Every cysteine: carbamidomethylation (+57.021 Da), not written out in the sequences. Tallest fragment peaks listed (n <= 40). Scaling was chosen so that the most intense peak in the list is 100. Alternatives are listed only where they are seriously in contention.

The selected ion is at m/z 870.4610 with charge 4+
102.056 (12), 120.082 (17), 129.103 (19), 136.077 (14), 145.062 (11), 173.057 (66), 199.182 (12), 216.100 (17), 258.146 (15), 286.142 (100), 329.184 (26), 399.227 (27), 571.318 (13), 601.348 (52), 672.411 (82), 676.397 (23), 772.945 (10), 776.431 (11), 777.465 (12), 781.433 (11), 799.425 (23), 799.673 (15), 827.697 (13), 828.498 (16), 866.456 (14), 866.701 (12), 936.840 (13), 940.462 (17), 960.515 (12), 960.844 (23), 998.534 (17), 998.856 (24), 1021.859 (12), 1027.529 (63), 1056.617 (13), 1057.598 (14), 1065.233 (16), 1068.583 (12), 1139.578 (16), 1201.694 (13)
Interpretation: (+43.01)-ELISNASDALDKIRYESLTDPSKLDSGKELK (0.60) or another sequence or form (0.40)
Precursor neutral mass: 3477.815 Da
Peak assignments: 286.142 -> b2; 173.057 -> b1; 1027.529 -> y28+++; 601.348 -> y11++; 399.227 -> b3; 960.844 -> y26+++ 13C; 129.103 -> y1-H2O; 998.534 -> y27+++; 1065.233 -> y29+++; 1139.578 -> b20++; 258.146 -> a2; 136.077 -> imm. Y; 1201.694 -> y11; 936.840 -> y25+++; 102.056 -> imm. E; 960.515 -> y26+++; 145.062 -> a1; 776.431 -> y7

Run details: Organism(s): Homo sapiens. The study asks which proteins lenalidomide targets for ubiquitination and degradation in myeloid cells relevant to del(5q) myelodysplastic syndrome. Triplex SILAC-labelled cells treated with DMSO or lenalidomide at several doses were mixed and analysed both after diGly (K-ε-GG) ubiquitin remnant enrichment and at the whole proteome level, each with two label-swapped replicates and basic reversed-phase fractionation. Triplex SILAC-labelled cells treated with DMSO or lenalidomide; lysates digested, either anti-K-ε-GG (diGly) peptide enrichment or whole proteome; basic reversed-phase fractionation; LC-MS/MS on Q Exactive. Conditions of this sample: extract: whole proteome; method: triplex SILAC (light/medium/heavy), basic reversed-phase fractionation, Q Exactive; silac mix: light DMSO, medium lenalidomide 1 uM, heavy lenalidomide 10 uM; fraction: 18. Digestion protease: trypsin. Fragmentation method: HCD.